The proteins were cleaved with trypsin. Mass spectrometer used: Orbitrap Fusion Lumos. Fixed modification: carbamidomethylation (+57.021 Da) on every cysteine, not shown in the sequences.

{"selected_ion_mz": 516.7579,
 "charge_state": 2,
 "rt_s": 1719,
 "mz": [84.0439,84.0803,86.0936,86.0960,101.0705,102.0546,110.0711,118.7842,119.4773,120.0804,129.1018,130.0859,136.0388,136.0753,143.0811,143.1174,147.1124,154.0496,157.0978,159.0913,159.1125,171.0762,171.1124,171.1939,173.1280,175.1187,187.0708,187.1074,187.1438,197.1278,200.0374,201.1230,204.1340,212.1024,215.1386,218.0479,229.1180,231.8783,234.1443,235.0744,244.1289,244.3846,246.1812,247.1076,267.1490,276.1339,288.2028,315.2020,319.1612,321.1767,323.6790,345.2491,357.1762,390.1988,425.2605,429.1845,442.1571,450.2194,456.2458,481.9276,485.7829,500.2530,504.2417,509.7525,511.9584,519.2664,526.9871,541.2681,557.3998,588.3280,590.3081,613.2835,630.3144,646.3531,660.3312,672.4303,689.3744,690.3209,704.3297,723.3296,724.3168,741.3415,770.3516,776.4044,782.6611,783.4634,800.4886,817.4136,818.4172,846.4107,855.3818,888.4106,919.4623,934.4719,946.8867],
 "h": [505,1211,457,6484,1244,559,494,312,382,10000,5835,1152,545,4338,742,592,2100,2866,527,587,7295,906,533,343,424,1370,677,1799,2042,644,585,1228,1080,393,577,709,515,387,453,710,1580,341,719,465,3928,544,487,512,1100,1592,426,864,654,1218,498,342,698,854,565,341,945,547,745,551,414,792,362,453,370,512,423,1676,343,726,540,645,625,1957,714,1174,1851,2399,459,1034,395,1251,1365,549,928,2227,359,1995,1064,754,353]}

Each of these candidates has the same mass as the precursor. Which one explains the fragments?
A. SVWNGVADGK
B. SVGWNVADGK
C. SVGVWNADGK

SVGVWNADGK, listed as C.

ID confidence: 0.99
Identified fragments: 84.0803 K-NH3 immonium; 129.1018 y1-H2O; 130.0859 y1-NH3; 147.1124 y1; 159.0913 W immonium; 159.1125 a2; 187.1074 b2; 204.1340 y2; 244.1289 b3; 319.1612 y3; 390.1988 y4; 504.2417 y5; 690.3209 y6; 846.4107 y8